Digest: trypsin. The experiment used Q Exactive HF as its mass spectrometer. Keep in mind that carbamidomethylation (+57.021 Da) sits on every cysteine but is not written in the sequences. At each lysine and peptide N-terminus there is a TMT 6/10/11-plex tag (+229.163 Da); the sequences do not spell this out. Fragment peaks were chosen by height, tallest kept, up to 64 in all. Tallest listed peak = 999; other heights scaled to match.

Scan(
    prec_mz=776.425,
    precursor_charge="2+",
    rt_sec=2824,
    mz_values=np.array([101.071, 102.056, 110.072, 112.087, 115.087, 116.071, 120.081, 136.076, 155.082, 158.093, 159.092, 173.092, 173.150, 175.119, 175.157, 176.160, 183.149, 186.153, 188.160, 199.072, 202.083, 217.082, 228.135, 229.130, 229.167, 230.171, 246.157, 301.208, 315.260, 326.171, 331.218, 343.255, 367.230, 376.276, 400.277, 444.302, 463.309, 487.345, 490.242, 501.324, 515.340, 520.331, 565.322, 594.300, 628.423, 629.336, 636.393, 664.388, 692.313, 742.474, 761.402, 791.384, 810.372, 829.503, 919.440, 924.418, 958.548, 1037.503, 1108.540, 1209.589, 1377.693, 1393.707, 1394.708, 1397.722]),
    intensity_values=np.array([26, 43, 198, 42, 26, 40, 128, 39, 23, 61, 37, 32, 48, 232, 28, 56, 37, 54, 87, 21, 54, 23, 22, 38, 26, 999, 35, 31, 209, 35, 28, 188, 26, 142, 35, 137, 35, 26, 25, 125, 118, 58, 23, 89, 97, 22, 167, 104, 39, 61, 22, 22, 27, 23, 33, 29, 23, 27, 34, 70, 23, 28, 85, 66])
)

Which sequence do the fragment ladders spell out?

Converting the precursor at m/z 776.425 (2+) to neutral mass gives 1550.835 Da.

y ladder, read from the C-terminal end, beginning with water plus a proton (19.018):
y1 175.119: +156.101 = R
y2 246.157: +71.038 = A
y(n) 594.300: +348.143 = a stretch that the mass alone does not identify
y(n) 810.372: +216.072 = a mass that would fit D + T, or E + S
y(n) 924.418: +114.046 = N
y(n) 1037.503: +113.085 = L/I
y(n) 1108.540: +71.037 = A
y(n) 1209.589: +101.049 = T
Delta (MH+ - last y): 342.25 = L/I with the terminal +229.16

b series, read from the N-terminus, beginning at a proton (1.007):
b1 343.255: +342.248 = L/I with the terminal +229.16
b2 444.302: +101.047 = T
b3 515.340: +71.038 = A
b4 628.423: +113.083 = L/I
b5 742.474: +114.051 = N
b6 829.503: +87.029 = S
b7 958.548: +129.045 = E

These singly charged ions give only part of the sequence: LTALNSE[348.143 Da]AR. Read L as L or I.

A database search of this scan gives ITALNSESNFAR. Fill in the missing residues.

Gap 348.143 -> SNF (348.143)
Its calculated mass is 1550.826 Da, and the precursor gives 1550.835.

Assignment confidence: near certain
Peaks accounted for: 102.056 [imm(E)] | 112.087 [imm(R-NH3)] | 120.081 [imm(F)] | 158.093 [y1-NH3] | 175.119 [y1] | 229.130 [y2-NH3] | 230.171 [cleaved tag] | 246.157 [y2] | 315.260 [a1] | 343.255 [b1] | 444.302 [b2] | 487.345 [a3] | 490.242 [y4-NH3] | 515.340 [b3] | 594.300 [y5] | 628.423 [b4] | 742.474 [b5] | 810.372 [y7] | 829.503 [b6] | 924.418 [y8] | 958.548 [b7] | 1037.503 [y9] | 1108.540 [y10] | 1209.589 [y11]